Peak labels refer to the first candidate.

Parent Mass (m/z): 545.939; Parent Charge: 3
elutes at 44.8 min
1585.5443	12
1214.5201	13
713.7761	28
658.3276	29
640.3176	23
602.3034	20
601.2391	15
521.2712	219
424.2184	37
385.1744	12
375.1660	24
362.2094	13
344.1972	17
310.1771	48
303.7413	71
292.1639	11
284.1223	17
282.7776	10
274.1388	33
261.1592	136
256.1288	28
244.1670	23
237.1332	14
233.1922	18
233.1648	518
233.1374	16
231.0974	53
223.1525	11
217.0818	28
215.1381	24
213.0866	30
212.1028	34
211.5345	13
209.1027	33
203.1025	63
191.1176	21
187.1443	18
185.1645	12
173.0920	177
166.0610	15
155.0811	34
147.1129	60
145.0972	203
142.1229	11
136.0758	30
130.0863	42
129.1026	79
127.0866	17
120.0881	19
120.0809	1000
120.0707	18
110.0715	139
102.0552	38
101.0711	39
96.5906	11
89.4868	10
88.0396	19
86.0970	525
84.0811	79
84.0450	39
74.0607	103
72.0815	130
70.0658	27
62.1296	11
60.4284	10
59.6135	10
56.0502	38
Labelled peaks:
147.1129	y1
74.0607	y1^2+
310.1771	y2
424.2184	y3
521.2712	y4
658.3276	y5
261.1592	b2
362.2094	b3
129.1026	y1-H2O
130.0863	y1-NH3
292.1639	y2-H2O
344.1972	b3-H2O
233.1648	a2
145.0972	internal TA-CO
155.0811	internal TA-H2O
173.0920	internal TA
187.1443	internal LT-CO
203.1025	internal TE-CO
212.1028	internal PN
213.0866	internal TE-H2O
215.1381	internal LT
217.0818	internal ES
231.0974	internal TE
237.1332	internal VH
256.1288	internal TAT-H2O
274.1388	internal TAT
375.1660	internal PNY
70.0658	immonium P
72.0815	immonium V
84.0450	immonium E-H2O
84.0811	immonium K-NH3
86.0970	immonium L/I
102.0552	immonium E
110.0715	immonium H
120.0809	immonium F
136.0758	immonium Y
Suggested sequence: FLTATESEVHPNYK (confidence 99%)
Modified residues: none
Explained intensity: 87%

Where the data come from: Source species: Fructobacillus tropaeoli. The study examines how the lactic acid bacterium Fructobacillus tropaeoli CRL 2034 makes selenoproteins. Cells were grown with 0 or 5 ppm selenium, and their cell-free extracts were separated by size-exclusion chromatography with selenium detection by ICP-MS. The main selenium peak was then digested and analysed by shotgun proteomics. The sample: strain: CRL 2034; material: cell-free extract; medium: MRSf; time: 24 h growth; extract: size-exclusion chromatography selenium peak fraction, trypsin digest. Digest: trypsin. Precursors were fragmented using HCD; instrument: Q Exactive HF.